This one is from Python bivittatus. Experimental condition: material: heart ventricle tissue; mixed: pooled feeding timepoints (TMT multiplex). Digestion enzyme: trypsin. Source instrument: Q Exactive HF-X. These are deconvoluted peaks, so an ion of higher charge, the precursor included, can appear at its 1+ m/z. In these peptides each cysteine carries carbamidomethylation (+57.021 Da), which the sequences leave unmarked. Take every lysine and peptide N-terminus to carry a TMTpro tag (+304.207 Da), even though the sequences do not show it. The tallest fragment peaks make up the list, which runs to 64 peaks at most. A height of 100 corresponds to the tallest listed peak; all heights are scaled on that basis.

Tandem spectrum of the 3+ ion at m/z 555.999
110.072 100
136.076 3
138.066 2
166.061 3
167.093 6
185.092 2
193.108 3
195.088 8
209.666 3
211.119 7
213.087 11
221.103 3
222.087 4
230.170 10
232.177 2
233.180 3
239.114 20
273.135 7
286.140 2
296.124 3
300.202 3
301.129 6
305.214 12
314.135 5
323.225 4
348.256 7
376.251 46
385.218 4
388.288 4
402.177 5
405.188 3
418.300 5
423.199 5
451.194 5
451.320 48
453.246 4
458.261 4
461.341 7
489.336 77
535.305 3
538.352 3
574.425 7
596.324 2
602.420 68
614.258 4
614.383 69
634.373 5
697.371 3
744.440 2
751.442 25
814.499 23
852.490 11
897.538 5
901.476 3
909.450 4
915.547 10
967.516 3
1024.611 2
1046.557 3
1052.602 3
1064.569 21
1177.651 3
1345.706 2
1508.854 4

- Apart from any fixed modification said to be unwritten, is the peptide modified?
  No.

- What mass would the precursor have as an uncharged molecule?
  Neutral mass: 1664.975 Da; formula: (m/z − 1.00728) × 3.

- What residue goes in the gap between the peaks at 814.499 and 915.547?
  The spacing comes out at 101.048. That corresponds to threonine (T), residue mass 101.048.

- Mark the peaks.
  y1 +K at 451.320, y2 +Y at 614.383, y3 +H at 751.442, y4 +T at 852.490, y5 +D at 967.516, y6 +P at 1064.569, y7 +I at 1177.651, b1 +A at 376.251, b2 +I at 489.336, b3 +I at 602.420, b5 +PD at 814.499, b6 +T at 915.547, b7 +H at 1052.602, y6-H2O at 1046.557, b6-H2O at 897.538, a1 at 348.256, a2 at 461.341, a3 at 574.425, a7 at 1024.611, int PD-CO at 185.092, int TH-CO at 211.119, int PD at 213.087, int TH-H2O at 221.103, int TH at 239.114, int HY-CO at 273.135, int PDT-H2O at 296.124, int HY at 301.129, int PDT at 314.135, int THY at 402.177, int PDTH at 451.194, int PDTHY at 614.258, H immonium at 110.072, Y immonium at 136.076, tag ion at 305.214

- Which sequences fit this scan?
  AIIPDTHYK
Estimated confidence: 99%